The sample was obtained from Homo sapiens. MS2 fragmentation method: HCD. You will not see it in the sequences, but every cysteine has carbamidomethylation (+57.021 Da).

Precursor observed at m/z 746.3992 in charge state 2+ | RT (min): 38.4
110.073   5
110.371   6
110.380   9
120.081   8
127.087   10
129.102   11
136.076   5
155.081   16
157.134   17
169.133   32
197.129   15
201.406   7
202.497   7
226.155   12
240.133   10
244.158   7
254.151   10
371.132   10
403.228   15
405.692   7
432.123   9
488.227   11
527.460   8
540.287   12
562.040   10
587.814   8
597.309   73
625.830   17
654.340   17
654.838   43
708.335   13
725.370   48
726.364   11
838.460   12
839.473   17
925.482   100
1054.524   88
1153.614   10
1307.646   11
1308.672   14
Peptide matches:
#1 ALGPVESLQGHLRD: 0.99
Modified residues: none; Theoretical neutral mass: 1490.7841 Da; Backbone bonds with an ion: 10 of 13; Protein match: Lethal(2) giant larvae protein homolog 1 (LLGL1, Q15334); Residues: 194-207; Species: Homo sapiens
Fragment annotation:
- immonium H, 110.073
- internal GP-CO, 127.087
- internal GP, 155.081
- a2, 157.134
- internal PV-CO, 169.133
- internal PV, 197.129
- internal GPV, 254.151
- y3, 403.228
- y4, 540.287
- y5, 597.309
- y11^2, 625.830
- b7, 654.340
- y6-NH3, 708.335
- y6, 725.370
- y7, 838.460
- y8, 925.482
- y9, 1054.524
- y10, 1153.614
- y12, 1307.646